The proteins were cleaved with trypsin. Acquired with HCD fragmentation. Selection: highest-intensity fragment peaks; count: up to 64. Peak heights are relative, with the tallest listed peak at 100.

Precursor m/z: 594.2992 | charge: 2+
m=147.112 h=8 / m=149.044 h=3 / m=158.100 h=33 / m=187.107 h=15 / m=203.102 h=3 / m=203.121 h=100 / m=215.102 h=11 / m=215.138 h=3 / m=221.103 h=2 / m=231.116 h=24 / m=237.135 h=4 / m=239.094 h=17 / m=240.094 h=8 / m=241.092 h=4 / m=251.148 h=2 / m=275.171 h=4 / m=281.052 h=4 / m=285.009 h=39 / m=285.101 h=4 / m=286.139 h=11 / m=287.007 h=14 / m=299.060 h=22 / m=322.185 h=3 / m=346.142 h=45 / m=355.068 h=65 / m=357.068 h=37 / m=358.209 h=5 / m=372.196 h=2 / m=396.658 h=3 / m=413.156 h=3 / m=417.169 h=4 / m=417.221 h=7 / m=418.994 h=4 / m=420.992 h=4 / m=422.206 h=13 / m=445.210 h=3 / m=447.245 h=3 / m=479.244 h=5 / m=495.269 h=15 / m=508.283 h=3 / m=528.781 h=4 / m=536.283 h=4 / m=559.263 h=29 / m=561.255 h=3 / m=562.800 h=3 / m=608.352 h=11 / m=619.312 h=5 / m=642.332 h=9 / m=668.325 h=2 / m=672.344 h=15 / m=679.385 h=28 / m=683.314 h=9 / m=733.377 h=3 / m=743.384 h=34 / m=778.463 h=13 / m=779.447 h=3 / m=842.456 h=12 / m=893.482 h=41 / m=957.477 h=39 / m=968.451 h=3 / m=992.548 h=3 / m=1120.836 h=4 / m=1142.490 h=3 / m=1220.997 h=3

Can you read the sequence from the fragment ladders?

A precursor at m/z 594.2992 with charge 2+ means a neutral mass of 1186.584 Da.

Take water plus a proton (19.018) as the start and read the y series from the C-terminus:
y1 147.112: +128.094 = K
y2 275.171: +128.059 = Q
y3 422.206: +147.035 = M(+15.99)
y4 559.263: +137.057 = H
y5 672.344: +113.081 = L/I
y6 743.384: +71.040 = A
y7 842.456: +99.072 = V
y8 957.477: +115.021 = D
The gap from the last y ion to the whole peptide (MH+) is 230.11, which corresponds to maybe M + V; order not shown

From the N-terminus, the b series, with one proton (1.007) as its origin:
b2 231.116: +230.109 = maybe E + T, or M + V; order not shown
b3 346.142: +115.026 = D
b4 445.210: +99.068 = V

These singly charged ions give only part of the sequence: [gap 230.109]DVALHM[Oxidation]QK. L is written for L/I.

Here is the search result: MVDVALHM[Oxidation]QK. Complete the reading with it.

MV accounts for the 230.109 gap (calc. 230.109).
Total: 1186.584 Da calculated, 1186.584 Da from the precursor.

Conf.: 0.99
Peak annotations:
203.121,a2
346.142,b3
893.482,y8-64
957.477,y8
743.384,y6
559.263,y4
679.385,y6-64
231.116,b2
672.344,y5
187.107,internal VD-28
495.269,y4-64
422.206,y3
842.456,y7
215.102,internal VD
286.139,internal DVA
608.352,y5-64
147.112,y1
358.209,y3-64
479.244,y8^2
528.781,y9^2
275.171,y2
285.101,internal HM[Oxidation]
445.210,b4
992.548,y9-64
322.185,internal ALH
447.245,y8-64^2
413.156,internal HM[Oxidation]Q
372.196,y6^2
251.148,internal LH